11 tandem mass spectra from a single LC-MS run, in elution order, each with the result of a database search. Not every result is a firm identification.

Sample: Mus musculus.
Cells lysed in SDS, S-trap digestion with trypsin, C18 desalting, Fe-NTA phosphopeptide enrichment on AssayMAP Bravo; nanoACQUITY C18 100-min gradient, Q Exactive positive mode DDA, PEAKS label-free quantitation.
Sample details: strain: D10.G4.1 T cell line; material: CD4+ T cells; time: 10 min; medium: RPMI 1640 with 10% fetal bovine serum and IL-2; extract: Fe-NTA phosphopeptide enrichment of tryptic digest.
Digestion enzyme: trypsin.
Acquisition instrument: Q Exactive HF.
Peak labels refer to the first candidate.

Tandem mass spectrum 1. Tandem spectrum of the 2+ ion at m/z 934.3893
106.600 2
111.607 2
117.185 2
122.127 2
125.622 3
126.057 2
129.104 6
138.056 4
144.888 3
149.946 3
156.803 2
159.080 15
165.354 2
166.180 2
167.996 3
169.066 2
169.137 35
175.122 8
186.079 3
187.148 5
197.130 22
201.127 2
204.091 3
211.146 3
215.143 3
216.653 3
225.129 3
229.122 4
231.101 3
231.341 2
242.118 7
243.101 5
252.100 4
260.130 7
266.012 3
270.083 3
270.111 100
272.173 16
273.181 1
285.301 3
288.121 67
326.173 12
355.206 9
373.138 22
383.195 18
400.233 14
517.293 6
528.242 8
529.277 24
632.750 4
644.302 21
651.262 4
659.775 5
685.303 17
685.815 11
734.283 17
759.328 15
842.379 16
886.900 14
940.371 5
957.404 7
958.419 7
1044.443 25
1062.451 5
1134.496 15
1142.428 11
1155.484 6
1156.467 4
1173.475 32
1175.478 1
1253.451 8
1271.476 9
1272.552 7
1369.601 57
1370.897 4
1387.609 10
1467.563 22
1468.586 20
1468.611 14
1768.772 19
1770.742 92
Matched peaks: y1 at 175.122, y2 at 272.173, y4 at 400.233, y5 at 529.277, y6 at 644.302, y7 at 759.328, y10 at 1142.428, y13 at 1467.563, y13++ at 734.283, b3 at 288.121, y8-H3PO4 at 842.379, y9-H3PO4 at 957.404, y10-H3PO4 at 1044.443, y11-H3PO4 at 1173.475, y11-H2O at 1253.451, y12-H3PO4 at 1272.552, y13-H3PO4 at 1369.601, y13-H3PO4++ at 685.303, b3-H2O at 270.111, b4-H2O at 383.195, a2 at 159.080, a3 at 260.130, int PV at 197.130, int IP at 211.146, int VE at 229.122, int PVE at 326.173, int DEGA at 373.138
Possible sequences:
1. DATIPVESDT[Phospho]DDEGAPR	85%
2. DATIPVES[Phospho]DTDDEGAPR	10%
Localization is not certain.
Share of listed intensity explained: 59%
Backbone bonds with an ion: 9 of 16
Protein match: 60S ribosomal export protein NMD3 (Nmd3, Q99L48)
Protein's organism: Mus musculus

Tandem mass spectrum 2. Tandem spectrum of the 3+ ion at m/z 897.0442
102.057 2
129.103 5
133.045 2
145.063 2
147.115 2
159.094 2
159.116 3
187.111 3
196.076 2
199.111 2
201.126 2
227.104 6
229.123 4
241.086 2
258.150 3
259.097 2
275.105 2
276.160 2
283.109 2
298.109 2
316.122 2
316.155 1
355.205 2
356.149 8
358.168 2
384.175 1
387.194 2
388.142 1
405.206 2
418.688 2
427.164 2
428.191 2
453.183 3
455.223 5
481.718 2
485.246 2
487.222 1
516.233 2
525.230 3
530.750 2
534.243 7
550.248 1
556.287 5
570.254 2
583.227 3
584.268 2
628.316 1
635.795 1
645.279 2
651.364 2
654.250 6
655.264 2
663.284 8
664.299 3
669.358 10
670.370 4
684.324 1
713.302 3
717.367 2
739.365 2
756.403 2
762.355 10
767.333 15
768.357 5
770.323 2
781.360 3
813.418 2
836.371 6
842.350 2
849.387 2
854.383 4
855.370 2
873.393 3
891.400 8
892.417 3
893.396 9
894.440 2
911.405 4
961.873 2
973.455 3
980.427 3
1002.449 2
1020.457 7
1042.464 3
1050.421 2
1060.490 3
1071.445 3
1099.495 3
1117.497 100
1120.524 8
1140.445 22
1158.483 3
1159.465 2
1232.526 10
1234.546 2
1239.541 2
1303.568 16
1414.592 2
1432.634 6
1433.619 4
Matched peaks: y1 at 147.115, y2 at 276.160, y3 at 405.206, y4 at 534.243, y5 at 663.284, y6 at 762.355, y7 at 891.400, y8 at 1020.457, y9 at 1117.497, y10 at 1232.526, y11 at 1303.568, y12 at 1432.634, b5 at 583.227, b6 at 654.250, b7 at 767.333, b7++ at 384.175, b8 at 854.383, b9 at 911.405, b10 at 1071.445, y1-H2O at 129.103, y2-H2O at 258.150, y3-H2O at 387.194, y4-H2O at 516.233, y5-H2O at 645.279, y7-H2O at 873.393, y8-H2O at 1002.449, y9-H2O at 1099.495, y9-H2O++ at 550.248, y12-H2O at 1414.592, b5-H3PO4 at 485.246, b5-H2O++ at 283.109, b6-H3PO4 at 556.287, b7-H3PO4 at 669.358, b8-H3PO4 at 756.403, b8-H2O at 836.371, b8-H2O++ at 418.688, b9-H3PO4 at 813.418, b9-H2O at 893.396, b10-H3PO4 at 973.455, b10-H3PO4++ at 487.222, b11-H3PO4 at 1060.490, b11-H2O at 1140.445, b11-H3PO4++ at 530.750, b22-H3PO4++ at 1158.483, int SG at 145.063, int PE-CO at 199.111, int LS at 201.126, int PE at 227.104, int SVE at 316.155, int PEE at 356.149, int PEEVEE at 713.302, immonium E at 102.057, immonium C(cam) at 133.045
Possible sequences:
1. KGS[Phospho]TEALSGC[Carbamidomethyl]SVEADPEEVEEEEK	70%
2. KGST[Phospho]EALSGC[Carbamidomethyl]SVEADPEEVEEEEK	25%
Localization is not certain.
Protein match: Biorientation of chromosomes in cell division protein 1-like 1 (Bod1l, E9Q6J5)
Protein's organism: Mus musculus

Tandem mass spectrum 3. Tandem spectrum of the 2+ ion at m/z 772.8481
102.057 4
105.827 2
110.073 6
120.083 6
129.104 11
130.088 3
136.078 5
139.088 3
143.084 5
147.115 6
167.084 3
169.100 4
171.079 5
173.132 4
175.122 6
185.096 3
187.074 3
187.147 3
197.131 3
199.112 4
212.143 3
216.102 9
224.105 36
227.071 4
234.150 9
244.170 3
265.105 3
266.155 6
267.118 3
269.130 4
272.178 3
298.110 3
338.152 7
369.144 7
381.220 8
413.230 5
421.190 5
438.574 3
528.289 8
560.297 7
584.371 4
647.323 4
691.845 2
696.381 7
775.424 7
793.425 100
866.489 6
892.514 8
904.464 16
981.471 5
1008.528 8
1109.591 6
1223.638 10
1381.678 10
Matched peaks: y1 at 147.115, y2 at 234.150, y3 at 381.220, y4 at 528.289, y6 at 696.381, y9 at 1008.528, y1-H2O at 129.104, y1-NH3 at 130.088, y7-H2O at 775.424, y8-NH3 at 904.464, b2-H3PO4 at 167.084, b3-H3PO4 at 224.105, b4-H3PO4 at 338.152, int PA at 169.100, int NT at 216.102, int PPA at 266.155, int PGN at 269.130, int PPAFF at 560.297, int PPAFFS at 647.323, immonium F at 120.083
Possible sequences:
1. S[Phospho]PGNTSQPPAFFSK	99%
Share of listed intensity explained: 40%
Backbone bonds with an ion: 6 of 13
Protein match: Nuclear receptor corepressor 2 (Ncor2, Q9WU42)
Protein's organism: Mus musculus

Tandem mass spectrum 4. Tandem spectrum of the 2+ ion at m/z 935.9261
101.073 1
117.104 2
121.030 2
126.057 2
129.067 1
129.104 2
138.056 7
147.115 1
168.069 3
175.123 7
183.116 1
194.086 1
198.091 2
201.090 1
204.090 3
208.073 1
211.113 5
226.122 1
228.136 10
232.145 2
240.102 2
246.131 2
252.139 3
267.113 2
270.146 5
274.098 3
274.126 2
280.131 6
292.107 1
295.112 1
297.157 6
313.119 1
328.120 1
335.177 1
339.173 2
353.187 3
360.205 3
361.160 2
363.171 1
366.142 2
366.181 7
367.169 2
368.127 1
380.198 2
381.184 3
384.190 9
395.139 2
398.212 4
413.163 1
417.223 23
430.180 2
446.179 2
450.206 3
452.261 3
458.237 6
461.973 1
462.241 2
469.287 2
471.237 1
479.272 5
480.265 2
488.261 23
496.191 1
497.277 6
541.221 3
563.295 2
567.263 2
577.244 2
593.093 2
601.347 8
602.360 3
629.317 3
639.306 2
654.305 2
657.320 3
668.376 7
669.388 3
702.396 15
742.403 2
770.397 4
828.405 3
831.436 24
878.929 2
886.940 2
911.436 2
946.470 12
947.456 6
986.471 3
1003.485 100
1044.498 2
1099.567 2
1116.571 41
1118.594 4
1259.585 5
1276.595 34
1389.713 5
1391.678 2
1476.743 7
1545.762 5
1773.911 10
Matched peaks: y1 at 175.123, y3 at 360.205, y4 at 417.223, y5 at 488.261, y6 at 601.347, y7 at 702.396, y8 at 831.436, y9 at 946.470, y10 at 1003.485, y11 at 1116.571, y12 at 1276.595, y14 at 1476.743, b2 at 228.136, b3 at 395.139, y5-NH3 at 471.237, y10-NH3 at 986.471, y12-NH3 at 1259.585, y15-H3PO4 at 1545.762, b2-NH3 at 211.113, b3-H3PO4 at 297.157, b4-H3PO4 at 384.190, b5-H3PO4 at 497.277, b5-H2O at 577.244, b7-H3PO4 at 770.397, parent-H3PO4++ at 886.940, int AG at 129.067, int LC[Carbamidomethyl]-CO at 246.131, int LC[Carbamidomethyl] at 274.126, int S[Phospho]SL at 368.127, immonium Q at 101.073
Possible sequences:
1. VQS[Phospho]SLC[Carbamidomethyl]LGDETLAGGQR	98%
Share of listed intensity explained: 66%
Backbone bonds with an ion: 13 of 16
Protein match: Coiled-coil domain-containing protein 88B (Ccdc88b, Q4QRL3)
Protein's organism: Mus musculus

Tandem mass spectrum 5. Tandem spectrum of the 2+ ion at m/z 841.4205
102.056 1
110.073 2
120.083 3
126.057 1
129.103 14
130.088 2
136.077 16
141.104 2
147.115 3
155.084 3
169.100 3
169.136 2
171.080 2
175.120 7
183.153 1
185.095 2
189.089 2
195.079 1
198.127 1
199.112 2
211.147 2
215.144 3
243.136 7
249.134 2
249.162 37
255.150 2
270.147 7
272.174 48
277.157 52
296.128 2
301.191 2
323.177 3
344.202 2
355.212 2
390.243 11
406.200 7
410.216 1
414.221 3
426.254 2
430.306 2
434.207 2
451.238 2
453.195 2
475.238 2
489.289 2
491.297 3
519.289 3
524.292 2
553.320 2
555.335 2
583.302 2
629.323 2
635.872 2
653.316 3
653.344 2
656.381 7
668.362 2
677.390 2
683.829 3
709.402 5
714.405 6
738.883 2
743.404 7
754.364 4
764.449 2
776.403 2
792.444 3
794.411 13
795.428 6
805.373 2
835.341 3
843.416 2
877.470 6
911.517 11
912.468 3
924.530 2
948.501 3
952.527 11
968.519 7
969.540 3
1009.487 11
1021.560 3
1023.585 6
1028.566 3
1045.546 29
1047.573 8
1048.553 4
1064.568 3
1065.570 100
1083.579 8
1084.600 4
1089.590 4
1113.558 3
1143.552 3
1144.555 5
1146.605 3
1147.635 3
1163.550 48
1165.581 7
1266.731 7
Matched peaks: y1 at 175.120, y2 at 272.174, y3 at 453.195, y5 at 653.316, y6 at 754.364, y9 at 1009.487, y11 at 1163.550, b2 at 277.157, b3 at 390.243, b4 at 519.289, y2-NH3 at 255.150, y3-H3PO4 at 355.212, y5-H3PO4 at 555.335, y6-H3PO4 at 656.381, y7-H3PO4 at 743.404, y9-H3PO4 at 911.517, y10-H3PO4 at 968.519, y11-H3PO4 at 1065.570, a2 at 249.162, parent-H3PO4++ at 792.444, int PA-CO at 141.104, int PG at 155.084, int PA at 169.100, int ST-H2O at 171.080, int ST at 189.089, int LE at 243.136, int PGPA at 323.177, int YLE at 406.200, immonium E at 102.056, immonium Y at 136.077
Possible sequences:
1. IYLEPGPASTSLT[Phospho]PR	95%
Share of listed intensity explained: 61%
Backbone bonds with an ion: 9 of 14
Protein match: B-cell lymphoma/leukemia 11B (Bcl11b, Q99PV8)
Protein's organism: Mus musculus

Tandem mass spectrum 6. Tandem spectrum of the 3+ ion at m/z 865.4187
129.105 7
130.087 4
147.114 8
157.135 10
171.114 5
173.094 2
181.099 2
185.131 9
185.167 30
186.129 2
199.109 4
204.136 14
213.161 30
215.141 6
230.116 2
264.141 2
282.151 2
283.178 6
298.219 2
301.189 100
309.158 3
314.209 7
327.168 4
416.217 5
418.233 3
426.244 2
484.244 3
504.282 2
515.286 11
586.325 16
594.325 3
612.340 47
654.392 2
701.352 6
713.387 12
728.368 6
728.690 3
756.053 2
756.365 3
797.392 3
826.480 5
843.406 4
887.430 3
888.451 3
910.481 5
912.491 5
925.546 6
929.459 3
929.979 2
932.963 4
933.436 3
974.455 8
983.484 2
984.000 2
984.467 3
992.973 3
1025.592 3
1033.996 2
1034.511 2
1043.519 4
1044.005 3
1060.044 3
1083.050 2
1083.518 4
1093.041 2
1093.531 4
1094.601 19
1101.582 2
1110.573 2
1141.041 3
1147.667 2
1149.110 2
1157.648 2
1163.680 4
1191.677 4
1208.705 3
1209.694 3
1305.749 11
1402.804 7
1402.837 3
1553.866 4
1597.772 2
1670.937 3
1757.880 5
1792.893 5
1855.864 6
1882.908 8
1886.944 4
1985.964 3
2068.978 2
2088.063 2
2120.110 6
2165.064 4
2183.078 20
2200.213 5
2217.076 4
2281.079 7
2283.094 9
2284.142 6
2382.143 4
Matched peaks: y1 at 147.114, y2 at 204.136, y3 at 301.189, y4 at 416.217, y6 at 586.325, y7 at 701.352, y8 at 887.430, b2 at 213.161, b3 at 314.209, y1-NH3 at 130.087, y3-H2O at 283.178, y19-H3PO4++ at 1043.519, y20-H3PO4 at 2183.078, b9-NH3 at 983.484, a2 at 185.167, int GL at 171.114, int TP-H2O at 181.099, int TP at 199.109, int LT at 215.141, int TQ at 230.116, int PTQ-H2O at 309.158, int PTQ at 327.168
Possible sequences:
1. VLTPTQVM[Oxidation]NRPSS[Phospho]ISWDGLDPGK	55%
2. VLTPTQVM[Oxidation]NRPS[Phospho]SISWDGLDPGK	35%
3. VLTPT[Phospho]QVM[Oxidation]NRPSSISWDGLDPGK	5%
Localization is not certain.
Protein match: Phosphatidylethanolamine-binding protein 1 (Pebp1, P70296)
Protein's organism: Mus musculus

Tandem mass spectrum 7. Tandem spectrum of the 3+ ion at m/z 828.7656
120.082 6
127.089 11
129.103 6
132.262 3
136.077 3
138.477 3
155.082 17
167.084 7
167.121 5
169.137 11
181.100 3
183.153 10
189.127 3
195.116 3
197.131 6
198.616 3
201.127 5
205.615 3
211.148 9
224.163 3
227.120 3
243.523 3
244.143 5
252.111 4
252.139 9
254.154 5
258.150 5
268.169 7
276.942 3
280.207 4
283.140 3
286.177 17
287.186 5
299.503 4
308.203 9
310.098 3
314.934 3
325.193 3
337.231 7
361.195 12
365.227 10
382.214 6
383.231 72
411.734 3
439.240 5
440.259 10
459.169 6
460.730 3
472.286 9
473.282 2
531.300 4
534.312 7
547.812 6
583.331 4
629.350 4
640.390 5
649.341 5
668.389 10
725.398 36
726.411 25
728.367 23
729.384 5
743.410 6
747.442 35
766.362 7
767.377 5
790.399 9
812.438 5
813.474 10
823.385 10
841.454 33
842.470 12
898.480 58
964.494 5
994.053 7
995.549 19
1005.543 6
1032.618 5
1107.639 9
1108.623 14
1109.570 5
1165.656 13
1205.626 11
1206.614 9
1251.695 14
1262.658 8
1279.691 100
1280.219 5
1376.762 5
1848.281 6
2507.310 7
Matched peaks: y2 at 189.127, y3 at 286.177, y4 at 383.231, y5 at 440.259, y8 at 747.442, y12 at 1205.626, b2 at 244.143, b7 at 728.367, b8 at 841.454, b9 at 898.480, b10 at 995.549, b11++ at 547.812, b12 at 1165.656, b12++ at 583.331, b13 at 1279.691, b14 at 1376.762, y3-H2O at 268.169, y12-H3PO4 at 1107.639, b13-NH3 at 1262.658, a13 at 1251.695, int GP-CO at 127.089, int GP at 155.082, int PP-CO at 167.121, int PV-CO at 169.137, int PP at 195.116, int PV at 197.131, int GPV at 254.154, int ANP at 283.140, int PVAN at 382.214, int PPPS[Phospho] at 459.169
Possible sequences:
1. SRPTSQALGPVANPPPS[Phospho]PPLGPPLG	90%
Share of listed intensity explained: 57%
Backbone bonds with an ion: 14 of 24
Protein match: Chromodomain helicase DNA binding protein 3 (Chd3, A0A5F8MQ82)
Protein's organism: Mus musculus

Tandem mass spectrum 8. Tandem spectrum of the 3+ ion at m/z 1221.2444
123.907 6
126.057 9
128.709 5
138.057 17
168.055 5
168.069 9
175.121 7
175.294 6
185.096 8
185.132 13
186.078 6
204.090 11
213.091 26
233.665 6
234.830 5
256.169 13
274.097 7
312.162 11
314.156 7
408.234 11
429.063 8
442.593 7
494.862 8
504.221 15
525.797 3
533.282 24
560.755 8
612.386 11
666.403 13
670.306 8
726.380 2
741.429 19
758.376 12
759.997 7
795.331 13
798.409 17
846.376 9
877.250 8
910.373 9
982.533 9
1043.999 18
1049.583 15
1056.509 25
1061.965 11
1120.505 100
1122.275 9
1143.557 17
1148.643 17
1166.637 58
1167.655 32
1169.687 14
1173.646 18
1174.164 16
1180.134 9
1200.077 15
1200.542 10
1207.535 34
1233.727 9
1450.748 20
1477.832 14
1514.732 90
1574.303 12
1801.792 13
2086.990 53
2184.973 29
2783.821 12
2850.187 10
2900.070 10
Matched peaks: y1 at 175.121, y4 at 533.282, y6 at 795.331, y7 at 910.373, y9 at 1120.505, y9++ at 560.755, y10 at 1207.535, y13 at 1514.732, y19 at 2184.973, b2 at 185.132, b3 at 256.169, b6 at 612.386, b7 at 741.429, b11 at 1166.637, b14 at 1477.832, y9-CH4SO at 1056.509, y19-H3PO4 at 2086.990, y19-H3PO4++ at 1043.999, b10-H2O at 1049.583, b11-H2O at 1148.643, int VPD at 312.162
Possible sequences:
1. LAALKDEPQTVPDVPSFGDS[Phospho]PPLSPIDM[Oxidation]DTQER	70%
2. LAALKDEPQTVPDVPS[Phospho]FGDSPPLSPIDM[Oxidation]DTQER	15%
Localization is not certain.
Protein match: Transcription factor JunD (Jund, P15066)
Protein's organism: Mus musculus

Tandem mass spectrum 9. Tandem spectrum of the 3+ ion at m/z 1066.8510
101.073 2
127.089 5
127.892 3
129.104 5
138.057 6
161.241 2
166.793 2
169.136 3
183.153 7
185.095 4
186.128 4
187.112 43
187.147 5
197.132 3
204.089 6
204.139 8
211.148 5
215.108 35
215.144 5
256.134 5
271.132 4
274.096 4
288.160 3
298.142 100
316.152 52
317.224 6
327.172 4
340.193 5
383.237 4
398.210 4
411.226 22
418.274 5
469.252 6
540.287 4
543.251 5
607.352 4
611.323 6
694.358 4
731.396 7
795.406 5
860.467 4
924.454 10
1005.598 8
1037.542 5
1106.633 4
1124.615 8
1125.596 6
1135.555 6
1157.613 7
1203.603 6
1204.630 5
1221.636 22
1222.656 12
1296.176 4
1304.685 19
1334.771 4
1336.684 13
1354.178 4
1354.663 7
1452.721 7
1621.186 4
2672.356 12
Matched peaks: y2 at 204.139, y3 at 317.224, y4 at 418.274, y6 at 694.358, y7 at 795.406, y7++ at 398.210, y8 at 924.454, y9 at 1037.542, y11 at 1221.636, y11++ at 611.323, b2 at 215.108, b3 at 316.152, b10 at 1124.615, y1-H2O at 129.104, y2-H2O at 186.128, y11-H2O at 1203.603, y24-H3PO4 at 2672.356, y24-H3PO4++ at 1336.684, b3-H2O at 298.142, b4-H2O at 411.226, b11-NH3 at 1204.630, a2 at 187.112, a3 at 288.160, int LP-CO at 183.153, int PS at 185.095, int TL-CO at 187.147, int TL-H2O at 197.132, int LP at 211.148, int TL at 215.144, int PLE at 340.193
Possible sequences:
1. DVTLPLEAERPLVTDM[Oxidation]T[Phospho]PSLETEM[Oxidation]TLGK	75%
2. DVTLPLEAERPLVT[Phospho]DM[Oxidation]TPSLETEM[Oxidation]TLGK	10%
Localization is not certain.
Protein match: Microtubule-associated protein 4 (Map4, P27546)
Protein's organism: Mus musculus

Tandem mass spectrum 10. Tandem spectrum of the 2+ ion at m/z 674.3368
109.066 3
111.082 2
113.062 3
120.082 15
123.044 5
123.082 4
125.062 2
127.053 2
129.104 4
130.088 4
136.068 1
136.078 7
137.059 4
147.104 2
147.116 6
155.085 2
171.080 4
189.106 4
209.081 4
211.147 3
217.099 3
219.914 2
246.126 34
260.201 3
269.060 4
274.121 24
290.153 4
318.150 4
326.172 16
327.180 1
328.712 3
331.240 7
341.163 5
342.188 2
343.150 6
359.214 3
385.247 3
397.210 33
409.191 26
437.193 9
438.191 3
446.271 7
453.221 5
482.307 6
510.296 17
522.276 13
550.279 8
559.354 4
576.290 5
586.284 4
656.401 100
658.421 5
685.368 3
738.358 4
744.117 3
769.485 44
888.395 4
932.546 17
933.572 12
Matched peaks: y1 at 147.116, y2 at 260.201, y3 at 331.240, y4 at 446.271, y5 at 559.354, y6 at 656.401, y6++ at 328.712, y7 at 769.485, y7++ at 385.247, y8 at 932.546, b2 at 269.060, y1-H2O at 129.104, y1-NH3 at 130.088, b2-H3PO4 at 171.080, b3-H3PO4 at 318.150, int LP at 211.147, int PLD at 326.172, int PLDA at 397.210, int PLDAI at 510.296, immonium F at 120.082, immonium Y at 136.078
Possible sequences:
1. TS[Phospho]FYLPLDAIK	80%
2. T[Phospho]SFYLPLDAIK	15%
Localization is not certain.
Protein match: Ras association domain-containing protein 5 (Rassf5, Q5EBH1)
Protein's organism: Mus musculus

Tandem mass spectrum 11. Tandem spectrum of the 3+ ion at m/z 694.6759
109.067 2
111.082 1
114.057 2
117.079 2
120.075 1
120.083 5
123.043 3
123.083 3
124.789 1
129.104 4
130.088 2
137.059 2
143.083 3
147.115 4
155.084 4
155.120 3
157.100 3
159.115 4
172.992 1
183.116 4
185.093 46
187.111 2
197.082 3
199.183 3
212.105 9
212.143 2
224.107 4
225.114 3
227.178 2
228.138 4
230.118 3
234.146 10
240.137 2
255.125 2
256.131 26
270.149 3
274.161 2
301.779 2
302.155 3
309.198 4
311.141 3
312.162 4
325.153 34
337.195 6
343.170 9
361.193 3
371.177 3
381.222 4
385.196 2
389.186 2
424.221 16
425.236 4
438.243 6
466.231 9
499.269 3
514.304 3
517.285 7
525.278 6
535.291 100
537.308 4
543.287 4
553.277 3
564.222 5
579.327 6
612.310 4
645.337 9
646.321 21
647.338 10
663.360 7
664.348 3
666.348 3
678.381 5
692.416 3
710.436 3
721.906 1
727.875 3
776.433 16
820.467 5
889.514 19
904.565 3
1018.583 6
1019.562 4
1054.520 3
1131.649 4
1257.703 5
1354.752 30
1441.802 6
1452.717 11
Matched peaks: y1 at 147.115, y2 at 234.146, y4 at 438.243, y5 at 535.291, y7 at 776.433, y8 at 889.514, y10 at 1131.649, y13 at 1452.717, b1 at 114.057, b2 at 185.093, b3 at 256.131, b6 at 543.287, y1-H2O at 129.104, y1-NH3 at 130.088, y5-H2O at 517.285, y6-H2O at 645.337, y6-NH3 at 646.321, y12-H3PO4 at 1257.703, y13-H3PO4 at 1354.752, b4-H2O at 325.153, b5-H2O at 424.221, b7-H2O at 612.310, a2 at 157.100, a3 at 228.138, int AA at 143.083, int PG at 155.084, int LL-CO at 199.183, int LL at 227.178, int PGFS at 389.186, immonium F at 120.083
Possible sequences:
1. [Acetyl]-AAASVTSPGS[Phospho]LELLQPGFSK	85%
2. [Acetyl]-AAASVTS[Phospho]PGSLELLQPGFSK	5%
Localization is not certain.
Share of listed intensity explained: 66%
Backbone bonds with an ion: 12 of 19
Protein match: TNF receptor-associated factor 2 (Traf2, P39429)
Protein's organism: Mus musculus